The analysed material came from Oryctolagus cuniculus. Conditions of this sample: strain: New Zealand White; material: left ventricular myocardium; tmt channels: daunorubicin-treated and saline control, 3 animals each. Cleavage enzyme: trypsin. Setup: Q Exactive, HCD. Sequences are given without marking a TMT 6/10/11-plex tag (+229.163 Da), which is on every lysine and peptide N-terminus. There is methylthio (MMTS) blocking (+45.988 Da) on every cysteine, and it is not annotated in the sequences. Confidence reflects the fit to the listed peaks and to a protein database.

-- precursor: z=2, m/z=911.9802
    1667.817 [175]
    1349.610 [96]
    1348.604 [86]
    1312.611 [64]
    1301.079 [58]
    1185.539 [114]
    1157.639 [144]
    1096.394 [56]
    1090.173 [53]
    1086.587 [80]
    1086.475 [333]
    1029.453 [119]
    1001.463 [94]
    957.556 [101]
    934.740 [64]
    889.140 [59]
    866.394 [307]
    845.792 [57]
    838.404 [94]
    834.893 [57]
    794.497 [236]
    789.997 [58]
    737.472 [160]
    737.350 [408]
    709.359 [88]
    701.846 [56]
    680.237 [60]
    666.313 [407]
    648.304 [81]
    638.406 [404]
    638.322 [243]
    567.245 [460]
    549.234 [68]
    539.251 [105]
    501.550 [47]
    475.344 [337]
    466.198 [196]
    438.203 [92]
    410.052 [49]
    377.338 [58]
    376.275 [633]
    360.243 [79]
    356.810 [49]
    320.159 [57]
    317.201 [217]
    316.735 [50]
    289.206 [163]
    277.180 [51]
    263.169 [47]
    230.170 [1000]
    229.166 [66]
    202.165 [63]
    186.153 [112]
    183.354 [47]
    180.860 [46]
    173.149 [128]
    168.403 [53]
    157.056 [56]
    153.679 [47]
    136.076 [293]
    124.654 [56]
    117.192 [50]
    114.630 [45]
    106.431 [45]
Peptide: SCTVAEYGVYVK (confidence 0.99)
Modified residues: only the fixed ones | Formula: C76[13C]8H133N15[15N]2O23S2 | Calculated mass: 1821.9411 Da | Precursor error: +2.6 ppm | Cleavages seen: 11 of 11 | Protein: Haptoglobin (HP, P19007) | Protein positions: 321-332 | Species: Oryctolagus cuniculus | Observed mass: 1821.946 Da | Order not fixed by the main ion series: none
Assignments:
- whole tag, 230.170
- y1, 376.275
- b3, 567.245
- b5, 737.350
- b4, 666.313
- y3, 638.406
- y2, 475.344
- b8, 1086.475
- b6, 866.394
- imm Y, 136.076
- a4, 638.322
- y5, 794.497
- b1, 317.201
- b2, 466.198
- a1, 289.206
- y4, 737.472
- y8, 1157.639
- b7, 1029.453
- b9, 1185.539
- a3, 539.251
- y6, 957.556
- b10 iso1, 1349.610
- a7, 1001.463
- a2, 438.203
- a5, 709.359
- b10, 1348.604
- b4-H2O, 648.304
- y7, 1086.587
- b3-H2O, 549.234
- int(YGV), 320.159